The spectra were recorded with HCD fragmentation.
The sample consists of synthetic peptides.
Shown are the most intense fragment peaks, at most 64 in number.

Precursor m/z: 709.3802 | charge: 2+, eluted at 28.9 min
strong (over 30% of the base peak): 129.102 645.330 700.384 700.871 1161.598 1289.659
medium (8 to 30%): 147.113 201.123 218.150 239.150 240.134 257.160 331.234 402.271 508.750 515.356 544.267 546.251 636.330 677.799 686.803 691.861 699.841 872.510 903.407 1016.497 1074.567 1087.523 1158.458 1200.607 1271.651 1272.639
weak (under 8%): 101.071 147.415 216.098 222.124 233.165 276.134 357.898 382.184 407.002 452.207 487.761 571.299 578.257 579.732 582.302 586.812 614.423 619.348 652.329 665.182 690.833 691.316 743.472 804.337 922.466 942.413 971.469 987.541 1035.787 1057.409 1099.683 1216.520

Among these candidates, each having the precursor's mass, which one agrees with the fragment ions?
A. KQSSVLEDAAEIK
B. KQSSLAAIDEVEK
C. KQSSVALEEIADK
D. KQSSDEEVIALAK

Answer: D

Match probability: 0.99
Assigned peaks: imm. Q = 101.071, y1-H2O = 129.102, y1 = 147.113, y2-NH3 = 201.123, internal-QS = 216.098, y2 = 218.150, b2-H2O = 239.150, b2-NH3 = 240.134, b2 = 257.160, y3 = 331.234, y4 = 402.271, b8++ = 452.207, b9++ = 508.750, y5 = 515.356, b10++ = 544.267, b5 = 546.251, y6 = 614.423, b12++ = 636.330, y12++ = 645.330, prec-H2O++ = 700.384, prec-NH3++ = 700.871, y7 = 743.472, b7 = 804.337, y8 = 872.510, b8 = 903.407, y9 = 987.541, b9 = 1016.497, y10 = 1074.567, b10 = 1087.523, y11 = 1161.598, b11 = 1200.607, b12 = 1271.651, y12-NH3 = 1272.639, y12 = 1289.659